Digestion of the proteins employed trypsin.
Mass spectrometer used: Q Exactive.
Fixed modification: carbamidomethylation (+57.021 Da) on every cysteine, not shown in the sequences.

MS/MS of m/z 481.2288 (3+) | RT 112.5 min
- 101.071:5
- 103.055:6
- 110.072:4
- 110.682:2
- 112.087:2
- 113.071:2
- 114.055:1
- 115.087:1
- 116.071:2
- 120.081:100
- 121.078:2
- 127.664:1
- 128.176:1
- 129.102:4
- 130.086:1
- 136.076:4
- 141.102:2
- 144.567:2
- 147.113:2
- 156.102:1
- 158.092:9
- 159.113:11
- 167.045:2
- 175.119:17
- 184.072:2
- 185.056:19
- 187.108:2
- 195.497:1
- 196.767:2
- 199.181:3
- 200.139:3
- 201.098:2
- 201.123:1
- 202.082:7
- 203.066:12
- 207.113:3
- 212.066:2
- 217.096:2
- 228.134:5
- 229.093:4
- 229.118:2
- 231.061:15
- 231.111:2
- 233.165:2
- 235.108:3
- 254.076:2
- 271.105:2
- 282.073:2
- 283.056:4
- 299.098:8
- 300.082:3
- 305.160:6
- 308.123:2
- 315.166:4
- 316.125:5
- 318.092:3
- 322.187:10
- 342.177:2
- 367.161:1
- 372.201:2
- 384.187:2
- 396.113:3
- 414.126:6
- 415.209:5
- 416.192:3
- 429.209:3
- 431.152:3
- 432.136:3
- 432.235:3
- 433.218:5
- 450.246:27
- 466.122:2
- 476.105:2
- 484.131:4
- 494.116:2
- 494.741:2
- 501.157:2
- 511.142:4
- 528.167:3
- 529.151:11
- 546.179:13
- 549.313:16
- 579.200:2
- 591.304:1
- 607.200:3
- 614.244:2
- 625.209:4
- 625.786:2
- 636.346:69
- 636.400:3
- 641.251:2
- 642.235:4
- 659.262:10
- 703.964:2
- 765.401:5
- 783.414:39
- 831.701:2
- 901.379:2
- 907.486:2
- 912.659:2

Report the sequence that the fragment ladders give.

Since the precursor at m/z 481.2288 has charge 3+, its neutral mass is 1440.665 Da.

The y ladder begins at 19.018 (water plus a proton) and is read from the C-terminus:
y1 175.119: +156.101 = R
y2 322.187: +147.068 = F
y3 450.246: +128.059 = Q
y4 549.313: +99.067 = V
y5 636.346: +87.033 = S
y6 783.414: +147.068 = F
Final y -> MH+: 658.26 = unidentified residues

b ladder, starting at 1.007 for a proton, read from the N-terminus:
b2 231.061: +230.054 = a gap consistent with D + D
b3 318.092: +87.031 = S
b4 432.136: +114.044 = N
b5 546.179: +114.043 = N
b6 659.262: +113.083 = L/I

Result: [gap 230.054]SNNLFSVQFR, incomplete where a mass is shown. Read L as L or I.

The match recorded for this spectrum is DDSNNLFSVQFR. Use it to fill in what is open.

- DD: calculated 230.054, observed 230.054
Total: 1440.663 Da calculated, 1440.665 Da from the precursor.

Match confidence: almost certain, 99%
Assignments:
120.08  imm. F
636.35  y(5)
783.41  y(6)
450.25  y(3)
175.12  y(1)
549.31  y(4)
231.06  b(2)
546.18  b(5)
203.07  a(2)
159.11  int. SV-CO
529.15  b(5)-NH3
659.26  b(6)
322.19  y(2)
158.09  y(1)-NH3
202.08  int. SN
414.13  b(4)-H2O
305.16  y(2)-NH3
101.07  imm. Q
228.13  int. NL
433.22  y(3)-NH3
765.40  y(6)-H2O
316.13  int. SNN
229.09  int. NN
642.24  b(6)-NH3
315.17  int. SVQ
432.24  y(3)-H2O
429.21  int. SNNL
200.14  int. NL-CO
318.09  b(3)
431.15  int. DSNN
300.08  b(3)-H2O
207.11  int. FS-CO
432.14  b(4)
235.11  int. FS
528.17  b(5)-H2O
184.07  int. SN-H2O
342.18  int. NNL
217.10  int. FS-H2O
112.09  imm. R-NH3
641.25  b(6)-H2O
201.10  int. NN-CO
187.11  int. SV